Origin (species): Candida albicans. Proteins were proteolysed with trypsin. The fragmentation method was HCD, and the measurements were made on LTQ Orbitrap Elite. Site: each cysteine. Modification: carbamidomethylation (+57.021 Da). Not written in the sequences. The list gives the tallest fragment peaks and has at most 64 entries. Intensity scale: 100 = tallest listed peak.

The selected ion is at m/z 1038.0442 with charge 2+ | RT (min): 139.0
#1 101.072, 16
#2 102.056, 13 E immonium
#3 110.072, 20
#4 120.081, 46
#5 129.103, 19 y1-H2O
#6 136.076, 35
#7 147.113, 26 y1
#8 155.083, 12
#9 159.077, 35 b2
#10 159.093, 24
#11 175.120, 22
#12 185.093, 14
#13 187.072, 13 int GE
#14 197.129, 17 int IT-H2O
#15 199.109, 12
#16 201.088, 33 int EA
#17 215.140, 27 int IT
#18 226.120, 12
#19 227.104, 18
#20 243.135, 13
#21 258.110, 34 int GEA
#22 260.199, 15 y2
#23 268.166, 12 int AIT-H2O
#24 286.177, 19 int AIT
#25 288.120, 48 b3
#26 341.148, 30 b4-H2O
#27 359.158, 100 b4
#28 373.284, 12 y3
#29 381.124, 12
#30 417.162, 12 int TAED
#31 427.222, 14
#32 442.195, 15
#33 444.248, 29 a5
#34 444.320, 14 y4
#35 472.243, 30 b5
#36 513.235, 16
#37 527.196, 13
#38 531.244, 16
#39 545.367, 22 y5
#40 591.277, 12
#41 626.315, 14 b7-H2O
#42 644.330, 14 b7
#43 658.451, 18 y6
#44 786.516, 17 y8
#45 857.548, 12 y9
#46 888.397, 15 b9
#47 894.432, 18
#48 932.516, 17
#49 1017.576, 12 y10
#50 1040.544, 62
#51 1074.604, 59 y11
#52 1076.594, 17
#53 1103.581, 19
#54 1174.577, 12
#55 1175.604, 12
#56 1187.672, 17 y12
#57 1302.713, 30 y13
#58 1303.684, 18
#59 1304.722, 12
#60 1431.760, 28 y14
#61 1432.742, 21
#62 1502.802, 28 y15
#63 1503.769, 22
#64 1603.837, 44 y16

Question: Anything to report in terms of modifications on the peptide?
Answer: The answer is no.

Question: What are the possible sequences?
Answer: TGEAITAEDIGCAGAITALLK
Match probability: 99%

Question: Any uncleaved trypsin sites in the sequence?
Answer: No site was missed.

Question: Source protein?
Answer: Mis12p (MIS12, A0A1D8PRL4), residues 677 to 697.

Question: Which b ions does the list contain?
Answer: b2, b3, b4, b5, b7 and b9.

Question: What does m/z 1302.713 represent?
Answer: That's y13 at m/z 1302.713, in other words the last 13 residues (DIGCAGAITALLK), charge 1+.